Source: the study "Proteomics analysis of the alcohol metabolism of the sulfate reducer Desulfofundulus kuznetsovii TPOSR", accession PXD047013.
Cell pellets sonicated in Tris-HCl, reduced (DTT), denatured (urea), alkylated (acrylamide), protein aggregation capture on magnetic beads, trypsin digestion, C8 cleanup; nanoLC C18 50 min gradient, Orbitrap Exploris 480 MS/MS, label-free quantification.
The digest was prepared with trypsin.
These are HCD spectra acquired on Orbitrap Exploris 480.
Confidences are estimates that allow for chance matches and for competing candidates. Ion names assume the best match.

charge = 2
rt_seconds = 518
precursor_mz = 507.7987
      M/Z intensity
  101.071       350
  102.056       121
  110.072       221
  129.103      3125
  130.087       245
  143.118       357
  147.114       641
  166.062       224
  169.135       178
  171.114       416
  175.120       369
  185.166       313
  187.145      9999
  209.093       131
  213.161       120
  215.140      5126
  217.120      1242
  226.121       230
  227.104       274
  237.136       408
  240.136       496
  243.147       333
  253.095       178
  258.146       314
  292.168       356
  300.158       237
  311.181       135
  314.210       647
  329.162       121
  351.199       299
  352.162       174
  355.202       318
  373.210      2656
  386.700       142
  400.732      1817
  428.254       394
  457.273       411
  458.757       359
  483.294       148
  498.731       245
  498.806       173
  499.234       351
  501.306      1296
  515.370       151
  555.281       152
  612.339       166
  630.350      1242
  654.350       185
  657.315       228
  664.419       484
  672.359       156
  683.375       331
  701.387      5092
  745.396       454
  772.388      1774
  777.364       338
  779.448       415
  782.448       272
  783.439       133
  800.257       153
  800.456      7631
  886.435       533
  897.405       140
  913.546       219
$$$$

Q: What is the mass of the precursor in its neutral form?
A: Computed: 1013.583 Da. Method: (m/z − 1.00728) × 2.

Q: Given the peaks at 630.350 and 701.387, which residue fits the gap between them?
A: Subtraction gives 71.037, which matches the residue mass of alanine (A) (71.037).

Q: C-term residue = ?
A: K, that is, lysine.

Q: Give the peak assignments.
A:
147.11: y1
373.21: y3
501.31: y4
630.35: y5
701.39: y6
351.20: y6++
800.46: y7
400.73: y7++
913.55: y8
457.27: y8++
215.14: b2
314.21: b3
129.10: y1-H2O
130.09: y1-NH3
258.15: y2-H2O
355.20: y3-H2O
483.29: y4-H2O
612.34: y5-H2O
683.38: y6-H2O
782.45: y7-H2O
187.15: a2
143.12: int VA-CO
171.11: int VA
185.17: int LV-CO
209.09: int PE-H2O
213.16: int LV
227.10: int PE
300.16: int VAE
428.25: int VAEK
102.06: imm E

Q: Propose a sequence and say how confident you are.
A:
#1 TLVAEKPEK | 99%

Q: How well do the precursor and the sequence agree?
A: The deviation from the calculated m/z of 507.7951 is +7.0 ppm.

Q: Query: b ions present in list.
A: b2 and b3.

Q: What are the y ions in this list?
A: y1, y3, y4, y5, y6, y7 and y8.

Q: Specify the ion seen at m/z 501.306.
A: The m/z 501.306 peak is y4, meaning the last 4 residues (KPEK), charge 1+.